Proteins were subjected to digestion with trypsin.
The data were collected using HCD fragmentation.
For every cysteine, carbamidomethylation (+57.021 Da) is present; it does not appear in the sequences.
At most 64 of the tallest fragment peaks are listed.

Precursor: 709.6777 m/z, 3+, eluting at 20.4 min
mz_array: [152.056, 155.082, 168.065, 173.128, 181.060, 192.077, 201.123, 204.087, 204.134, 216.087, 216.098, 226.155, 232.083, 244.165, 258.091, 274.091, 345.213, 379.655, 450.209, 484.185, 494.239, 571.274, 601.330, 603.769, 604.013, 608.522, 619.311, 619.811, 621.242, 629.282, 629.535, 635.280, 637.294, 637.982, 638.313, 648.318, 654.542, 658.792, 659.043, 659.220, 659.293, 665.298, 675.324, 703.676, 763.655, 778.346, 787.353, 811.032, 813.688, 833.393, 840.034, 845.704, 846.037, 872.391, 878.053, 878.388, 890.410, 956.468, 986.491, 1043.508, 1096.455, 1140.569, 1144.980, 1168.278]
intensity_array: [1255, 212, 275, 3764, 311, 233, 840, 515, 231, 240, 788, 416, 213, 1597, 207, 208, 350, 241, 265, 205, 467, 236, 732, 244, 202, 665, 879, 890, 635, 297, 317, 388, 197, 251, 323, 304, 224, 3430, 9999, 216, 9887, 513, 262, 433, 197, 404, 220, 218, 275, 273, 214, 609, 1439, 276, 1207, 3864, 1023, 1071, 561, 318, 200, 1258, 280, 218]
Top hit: SQPNHTPAGPPGPSSNPVSNGK
Match probability: 90%
Modifications: none
Chemical formula: C89H139N29O32
Error: -1.3 ppm
Bonds covered: 9 of 21
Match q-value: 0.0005
Neutral mass: 2126.011 Da
Residues whose order the peaks leave open: S1-Q2, P3-T6, P7-A8, P13-N16, P17-N20, G21-K22
Ion assignments: 204.134 (y2); 216.098 (b2); 494.239 (b10^2); 571.274 (b12^2); 601.330 (y6); 619.311 (y13^2); 619.811 (y13^2 isotope); 637.982 (y20^3); 638.313 (y20^3 isotope); 665.298 (b6); 703.676 (precursor-H2O^3); 833.393 (b8); 872.391 (b9-H2O); 890.410 (b9); 956.468 (y20^2); 986.491 (y10); 1043.508 (y11); 1140.569 (y12)